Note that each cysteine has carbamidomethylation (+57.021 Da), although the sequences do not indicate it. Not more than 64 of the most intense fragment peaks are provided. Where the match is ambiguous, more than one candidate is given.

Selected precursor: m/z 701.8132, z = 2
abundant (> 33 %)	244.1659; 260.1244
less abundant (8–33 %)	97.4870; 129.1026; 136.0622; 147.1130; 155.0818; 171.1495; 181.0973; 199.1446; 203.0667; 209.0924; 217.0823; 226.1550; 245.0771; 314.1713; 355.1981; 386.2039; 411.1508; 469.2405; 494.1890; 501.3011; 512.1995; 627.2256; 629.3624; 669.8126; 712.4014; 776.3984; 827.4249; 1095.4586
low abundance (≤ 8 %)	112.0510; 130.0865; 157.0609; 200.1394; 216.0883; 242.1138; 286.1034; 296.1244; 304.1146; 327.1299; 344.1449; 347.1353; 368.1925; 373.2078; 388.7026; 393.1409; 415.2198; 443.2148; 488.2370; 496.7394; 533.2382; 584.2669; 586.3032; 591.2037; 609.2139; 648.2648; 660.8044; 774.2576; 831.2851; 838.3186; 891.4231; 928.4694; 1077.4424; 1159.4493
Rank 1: [Gln->pyro-Glu]-QPSDTDM[Oxidation]GAKEPK
Confidence in the match: confident
Alternatives: none
Elemental formula: C57H91N15O24S
Error: +2.6 ppm
Intensity explained: 67%
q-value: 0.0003
Fragment assignments:
244.1659: y2
129.1026: y1-18
209.0924: b2
355.1981: y3-18
181.0973: a2
147.1130: y1
226.1550: y2-18
669.8126: prec-64^2
512.1995: b5
203.0667: int SD
712.4014: y7-64
411.1508: b4
494.1890: b5-18
386.2039: int GAKE
629.3624: y6
1095.4586: b11-64
827.4249: y8-64
217.0823: int DT
776.3984: y7
501.3011: y4
627.2256: b6
130.0865: y1-17
393.1409: b4-18
928.4694: y9-64
496.7394: y9^2
891.4231: y8
774.2576: b7
1159.4493: b11
286.1034: int SDT-18
388.7026: y7^2
609.2139: b6-18
304.1146: int SDT
296.1244: b3
373.2078: y3
831.2851: b8
838.3186: b9-64
200.1394: int AK

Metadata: Digested with trypsin. Precursors were fragmented using HCD; instrument: Q Exactive.